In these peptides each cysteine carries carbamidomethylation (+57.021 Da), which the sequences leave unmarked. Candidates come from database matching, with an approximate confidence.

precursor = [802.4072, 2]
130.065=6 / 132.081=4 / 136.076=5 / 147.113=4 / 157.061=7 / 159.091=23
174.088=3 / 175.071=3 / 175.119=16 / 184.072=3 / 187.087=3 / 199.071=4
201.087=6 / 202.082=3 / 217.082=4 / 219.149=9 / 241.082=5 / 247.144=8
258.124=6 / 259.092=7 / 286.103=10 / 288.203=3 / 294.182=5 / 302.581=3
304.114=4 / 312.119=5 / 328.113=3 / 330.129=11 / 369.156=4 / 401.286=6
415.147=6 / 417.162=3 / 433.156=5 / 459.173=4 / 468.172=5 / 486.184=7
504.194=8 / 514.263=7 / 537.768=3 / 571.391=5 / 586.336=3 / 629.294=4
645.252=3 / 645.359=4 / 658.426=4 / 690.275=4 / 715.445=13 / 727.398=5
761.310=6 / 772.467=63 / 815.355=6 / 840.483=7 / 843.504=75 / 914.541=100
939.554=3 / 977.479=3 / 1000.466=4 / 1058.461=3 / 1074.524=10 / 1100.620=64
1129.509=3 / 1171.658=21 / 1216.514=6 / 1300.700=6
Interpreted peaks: 175.119 is y1 +R, 288.203 is y2 +L, 401.286 is y3 +L, 571.391 is y5 +GI, 658.426 is y6 +S, 715.445 is y7 +G, 772.467 is y8 +G, 843.504 is y9 +A, 914.541 is y10 +A, 1100.620 is y11 +W, 1171.658 is y12 +A, 586.336 is y12(2+), 1300.700 is y13 +E, 175.071 is b2 +SS, 304.114 is b3 +E, 433.156 is b4 +E, 504.194 is b5 +A, 690.275 is b6 +W, 761.310 is b7 +A, 157.061 is b2-18, 286.103 is b3-18, 415.147 is b4-18, 486.184 is b5-18, 184.072 is int(GGS-18), 199.071 is int(SE-18), 201.087 is int(EA), 202.082 is int(GGS), 217.082 is int(SE), 241.082 is int(EE-18), 258.124 is int(AW), 259.092 is int(EE), 312.119 is int(EEA-18), 330.129 is int(EEA), 417.162 is int(SEEA), 159.091 is imm. W
Top hit: SSEEAWAAGGSGILLR
Match probability: 99%
Modifications: none; Formula: C69H110N20O24; Calculated mass: 1602.8002 Da; Precursor mass error: -0.2 ppm; Matched intensity: 79%; Organism: Cajanus cajan

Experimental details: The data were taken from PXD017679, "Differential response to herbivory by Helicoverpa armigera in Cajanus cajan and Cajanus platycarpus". Sample source (organism): Cajanus cajan. Leaf proteomes of pod borer susceptible Cajanus cajan and resistant wild relative Cajanus platycarpus are compared after Helicoverpa armigera herbivory. The design likely includes control and herbivore-fed leaves at time points such as 96 h. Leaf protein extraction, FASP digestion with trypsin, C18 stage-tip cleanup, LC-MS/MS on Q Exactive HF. Sample details: material: leaf. Peptides were generated by digestion with trypsin. Instrument for these spectra: Q Exactive HF.